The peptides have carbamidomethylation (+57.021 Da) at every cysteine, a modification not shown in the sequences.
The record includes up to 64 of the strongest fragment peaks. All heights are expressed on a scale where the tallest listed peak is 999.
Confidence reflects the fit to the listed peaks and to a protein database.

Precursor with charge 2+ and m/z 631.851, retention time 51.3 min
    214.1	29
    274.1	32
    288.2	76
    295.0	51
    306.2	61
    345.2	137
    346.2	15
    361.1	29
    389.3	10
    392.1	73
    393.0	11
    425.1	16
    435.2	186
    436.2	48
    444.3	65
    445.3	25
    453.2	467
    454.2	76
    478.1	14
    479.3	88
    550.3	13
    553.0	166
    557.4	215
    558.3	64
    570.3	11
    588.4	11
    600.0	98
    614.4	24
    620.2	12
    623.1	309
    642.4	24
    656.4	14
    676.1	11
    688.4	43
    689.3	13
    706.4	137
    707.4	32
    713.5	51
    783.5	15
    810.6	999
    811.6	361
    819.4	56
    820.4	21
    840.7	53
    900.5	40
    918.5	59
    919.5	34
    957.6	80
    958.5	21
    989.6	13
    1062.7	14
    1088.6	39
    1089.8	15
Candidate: ASFM[+15.9949]PGVLVAVR
Confidence: near certain, 99%
Modifications: oxidation on M4
Backbone bonds with an ion: 9 of 11
From protein: 4-hydroxy-tetrahydrodipicolinate reductase (dapB, U1EUW9)
Residues: 216-227
Organism: Cutibacterium granulosum
Neutral mass: 1261.687 Da
Order not shown by the fragments: A1-S2, G6-V7
Peaks accounted for: 274.1 y2 | 288.2 b3-H2O | 306.2 b3 | 345.2 y3 | 435.2 b4-H2O | 444.3 y4 | 445.3 y4+i | 453.2 b4 | 454.2 b4+i | 479.3 y9²⁺ | 550.3 b5 | 553.0 y10²⁺ | 557.4 y5 | 558.3 y5+i | 623.1 precursor-H2O²⁺ | 688.4 b7-H2O | 689.3 b7-H2O+i | 706.4 b7 | 707.4 b7+i | 713.5 y7 | 810.6 y8 | 811.6 y8+i | 819.4 b8 | 820.4 b8+i | 900.5 b9-H2O | 918.5 b9 | 919.5 b9+i | 957.6 y9 | 958.5 y9+i | 1088.6 b11

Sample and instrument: The sample was prepared from Cutibacterium granulosum DSM 20700. Proteins were proteolysed with trypsin. The mass spectrometer used was Orbitrap Fusion Lumos, with CID as the fragmentation method. Fragment m/z values are accurate only to about 0.5.